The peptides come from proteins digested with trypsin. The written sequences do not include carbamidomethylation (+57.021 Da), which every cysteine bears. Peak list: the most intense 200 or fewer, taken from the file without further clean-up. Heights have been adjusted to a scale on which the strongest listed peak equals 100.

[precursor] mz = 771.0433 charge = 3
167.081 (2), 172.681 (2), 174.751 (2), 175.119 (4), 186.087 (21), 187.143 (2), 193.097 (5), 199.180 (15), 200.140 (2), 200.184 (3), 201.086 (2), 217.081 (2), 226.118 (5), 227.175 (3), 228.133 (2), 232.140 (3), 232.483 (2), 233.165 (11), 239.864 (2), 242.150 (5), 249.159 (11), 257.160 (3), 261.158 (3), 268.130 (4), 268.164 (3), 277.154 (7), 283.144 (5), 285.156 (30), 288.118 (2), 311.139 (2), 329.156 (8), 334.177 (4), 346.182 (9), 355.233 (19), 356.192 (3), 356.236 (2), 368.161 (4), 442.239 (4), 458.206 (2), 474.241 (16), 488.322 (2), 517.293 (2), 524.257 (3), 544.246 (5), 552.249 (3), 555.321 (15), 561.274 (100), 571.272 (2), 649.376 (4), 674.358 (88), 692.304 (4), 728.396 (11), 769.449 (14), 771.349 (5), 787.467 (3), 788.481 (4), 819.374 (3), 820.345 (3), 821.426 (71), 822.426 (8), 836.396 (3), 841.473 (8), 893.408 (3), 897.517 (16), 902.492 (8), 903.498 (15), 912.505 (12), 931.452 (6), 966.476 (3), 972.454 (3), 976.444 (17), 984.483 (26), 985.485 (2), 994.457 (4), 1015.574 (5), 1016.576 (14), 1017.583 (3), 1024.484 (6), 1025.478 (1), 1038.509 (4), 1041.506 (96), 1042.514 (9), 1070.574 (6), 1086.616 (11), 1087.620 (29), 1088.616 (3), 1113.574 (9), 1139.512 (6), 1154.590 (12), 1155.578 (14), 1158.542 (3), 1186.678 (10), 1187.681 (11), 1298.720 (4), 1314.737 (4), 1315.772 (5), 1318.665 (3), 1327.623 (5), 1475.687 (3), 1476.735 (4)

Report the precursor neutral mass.
Using (m/z − 1.00728) × 3, the mass is 2310.108 Da.

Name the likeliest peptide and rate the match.
NAVAYM(+15.99)GLGTYLGYFISQNGR
Match probability: 0.99

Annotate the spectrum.
175.119 -> y1 | 186.087 -> b2 | 228.133 -> int. GLG | 232.140 -> y2 | 233.165 -> int. FI-CO | 242.150 -> int. AVA | 249.159 -> int. YL-CO | 257.160 -> a3 | 261.158 -> int. FI | 268.130 -> b3-NH3 | 277.154 -> int. YL | 283.144 -> int. YF-CO | 285.156 -> b3 | 311.139 -> int. YF | 329.156 -> y3-NH3 | 334.177 -> int. VAY | 346.182 -> y3 | 356.192 -> b4 | 368.161 -> int. GYF | 474.241 -> y4 | 544.246 -> y5-NH3 | 561.274 -> y5 | 674.358 -> y6 | 819.374 -> b8-NH3 | 821.426 -> y7 | 822.426 -> y7 M+1 | 836.396 -> b8 | 893.408 -> b9 | 966.476 -> y8-H2O | 976.444 -> b10-H2O | 984.483 -> y8 | 985.485 -> y8 M+1 | 994.457 -> b10 | 1024.484 -> y9-NH3 | 1025.478 -> y9-NH3 M+1 | 1041.506 -> y9 | 1042.514 -> y9 M+1 | 1139.512 -> b11-H2O | 1154.590 -> y10 | 1327.623 -> b13